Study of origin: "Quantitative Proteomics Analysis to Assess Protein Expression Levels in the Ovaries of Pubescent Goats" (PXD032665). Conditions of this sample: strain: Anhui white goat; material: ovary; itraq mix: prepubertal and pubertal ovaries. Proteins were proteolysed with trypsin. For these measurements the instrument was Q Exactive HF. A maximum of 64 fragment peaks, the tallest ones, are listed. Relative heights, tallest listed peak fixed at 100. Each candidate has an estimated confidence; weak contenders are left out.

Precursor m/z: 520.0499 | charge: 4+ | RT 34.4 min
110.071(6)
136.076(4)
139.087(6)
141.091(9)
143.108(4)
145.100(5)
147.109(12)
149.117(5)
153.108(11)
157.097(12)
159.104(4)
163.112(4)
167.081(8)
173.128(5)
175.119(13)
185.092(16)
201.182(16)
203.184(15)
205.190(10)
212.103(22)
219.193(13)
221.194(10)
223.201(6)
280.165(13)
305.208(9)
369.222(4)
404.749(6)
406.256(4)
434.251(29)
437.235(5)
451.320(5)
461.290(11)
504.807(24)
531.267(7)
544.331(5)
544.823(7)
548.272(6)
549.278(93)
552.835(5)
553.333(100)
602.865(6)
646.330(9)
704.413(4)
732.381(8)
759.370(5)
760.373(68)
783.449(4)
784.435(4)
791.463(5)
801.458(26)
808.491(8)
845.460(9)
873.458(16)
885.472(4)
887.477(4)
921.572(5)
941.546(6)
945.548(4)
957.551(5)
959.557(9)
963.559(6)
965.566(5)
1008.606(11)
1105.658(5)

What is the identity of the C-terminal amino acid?
Arginine (R).

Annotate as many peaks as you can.
157.097 (PS-CO internal) | 167.081 (PS-H2O internal) | 175.119 (y1) | 185.092 (PS internal) | 212.103 (PN internal) | 369.222 (y7 3+) | 404.749 (y4 2+) | 406.256 (a1) | 434.251 (b1) | 461.290 (y5 2+) | 504.807 (y6 2+) | 531.267 (b2-H2O) | 544.331 (y7-H2O 2+) | 544.823 (y7-NH3 2+) | 549.278 (b2) | 553.333 (y7 2+) | 602.865 (y8 2+) | 646.330 (b3) | 732.381 (a4) | 760.373 (b4) | 791.463 (y4-NH3) | 808.491 (y4) | 845.460 (a5) | 873.458 (b5) | 921.572 (y5) | 1008.606 (y6) | 1105.658 (y7)

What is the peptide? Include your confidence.
(itraq8)-EDPNLVPSISNK(itraq8)R
Assignment confidence: 99%
Lower-ranked matches: none close

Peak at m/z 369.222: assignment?
Ion: y7 3+. m/z: 369.222. Corresponds to the last 7 residues (PSISNKR), charge 3+.

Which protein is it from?
Cytochrome c oxidase subunit 5B, mitochondrial (COX5B, A0A452EWE7), residues 89 to 101; number of other genes with the same peptide: 1.

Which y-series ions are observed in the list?
y1, y4, y5, y6, y7 and y8.

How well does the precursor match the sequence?
The m/z calculates to 520.0520, so the error is -4.0 ppm.